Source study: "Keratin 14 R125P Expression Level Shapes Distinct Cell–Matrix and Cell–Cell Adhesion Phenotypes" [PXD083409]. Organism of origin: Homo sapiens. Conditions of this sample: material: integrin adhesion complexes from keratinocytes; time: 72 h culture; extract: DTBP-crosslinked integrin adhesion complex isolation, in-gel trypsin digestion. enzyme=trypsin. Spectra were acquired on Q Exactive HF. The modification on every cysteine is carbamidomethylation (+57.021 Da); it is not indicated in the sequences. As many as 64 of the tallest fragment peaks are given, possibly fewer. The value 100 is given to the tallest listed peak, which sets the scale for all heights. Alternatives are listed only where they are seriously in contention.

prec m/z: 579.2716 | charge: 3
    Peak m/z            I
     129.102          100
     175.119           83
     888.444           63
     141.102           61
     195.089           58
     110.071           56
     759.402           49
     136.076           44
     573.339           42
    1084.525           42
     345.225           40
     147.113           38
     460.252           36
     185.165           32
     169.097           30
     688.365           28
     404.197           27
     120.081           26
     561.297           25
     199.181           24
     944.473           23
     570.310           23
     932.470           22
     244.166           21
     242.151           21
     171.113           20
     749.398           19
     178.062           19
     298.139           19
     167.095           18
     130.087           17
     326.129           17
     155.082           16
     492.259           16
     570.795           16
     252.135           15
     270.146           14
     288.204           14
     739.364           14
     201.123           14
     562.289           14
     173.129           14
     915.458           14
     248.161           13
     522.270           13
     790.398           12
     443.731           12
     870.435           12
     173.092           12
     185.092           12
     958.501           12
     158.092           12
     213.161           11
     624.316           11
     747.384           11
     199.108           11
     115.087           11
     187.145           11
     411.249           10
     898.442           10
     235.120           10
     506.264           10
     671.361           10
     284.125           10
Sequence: GHMVGFKEDHYM[+15.9949]LR (0.85); else something else (0.15)
Modifications: oxidation on M12 | Chemical formula: C76H114N22O21S2 | Explained intensity: 24% | Cleavages seen: 4 of 13 | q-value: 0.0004 | Protein: Integrin beta-4 (ITGB4, P16144) | Location: 752-765
Explained peaks: 110.07 imm. H; 120.08 imm. F; 136.08 imm. Y; 158.09 y_1-NH3; 167.10 a_2; 175.12 y_1; 195.09 b_2; 288.20 y_2; 298.14 a_3; 326.13 b_3; 671.36 y_5-CH4SO; 739.36 b_7-H2O